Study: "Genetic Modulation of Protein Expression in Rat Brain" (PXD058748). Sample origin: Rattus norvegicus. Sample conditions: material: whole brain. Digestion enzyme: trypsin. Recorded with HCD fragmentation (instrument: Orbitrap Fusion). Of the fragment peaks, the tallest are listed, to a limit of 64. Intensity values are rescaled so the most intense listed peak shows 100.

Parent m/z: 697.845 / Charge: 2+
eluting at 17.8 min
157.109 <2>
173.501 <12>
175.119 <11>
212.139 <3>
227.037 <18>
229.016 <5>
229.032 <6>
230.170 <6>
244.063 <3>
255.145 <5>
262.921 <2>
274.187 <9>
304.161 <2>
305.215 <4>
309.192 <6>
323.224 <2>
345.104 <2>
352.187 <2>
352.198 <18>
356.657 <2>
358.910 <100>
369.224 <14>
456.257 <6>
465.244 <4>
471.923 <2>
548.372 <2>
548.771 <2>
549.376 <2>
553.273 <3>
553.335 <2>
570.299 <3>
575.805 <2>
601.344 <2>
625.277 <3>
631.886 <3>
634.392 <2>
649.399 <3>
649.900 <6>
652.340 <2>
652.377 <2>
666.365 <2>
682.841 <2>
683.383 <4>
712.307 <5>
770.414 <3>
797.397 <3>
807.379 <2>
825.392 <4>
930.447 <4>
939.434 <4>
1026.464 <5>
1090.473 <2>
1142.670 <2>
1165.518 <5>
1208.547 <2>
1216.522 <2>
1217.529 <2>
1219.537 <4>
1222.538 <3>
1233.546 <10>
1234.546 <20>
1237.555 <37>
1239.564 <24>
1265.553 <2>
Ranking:
  [TMTpro]-C[Carbamidomethyl]C[Carbamidomethyl]SINSPPR (0.99)
Modified residues: a TMTpro tag on the N-terminus, carbamidomethylation on C1 and carbamidomethylation on C2; Elemental formula: C50[13C]7H96N16[15N]2O18S2; Theoretical neutral mass: 1393.6767 Da; Intensity explained: 24%; Bonds covered: 7 of 8; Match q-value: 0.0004; Organism: Rattus norvegicus; Stretches of unproven order: none
Marked peaks:
m/z 175.12: y1 +R
m/z 369.22: y3 +PP
m/z 456.26: y4 +S
m/z 570.30: y5 +N
m/z 683.38: y6 +I
m/z 770.41: y7 +S
m/z 930.45: y8 +C[Carbamidomethyl]
m/z 465.24: b1 +[TMTpro]-C[Carbamidomethyl]
m/z 625.28: b2 +C[Carbamidomethyl]
m/z 712.31: b3 +S
m/z 825.39: b4 +I
m/z 939.43: b5 +N
m/z 1026.46: b6 +S
m/z 157.11: y1-H2O
m/z 255.15: y2-NH3
m/z 352.20: y3-NH3
m/z 553.27: y5-NH3
m/z 807.38: b4-H2O
m/z 797.40: a4
m/z 305.22: cleaved tag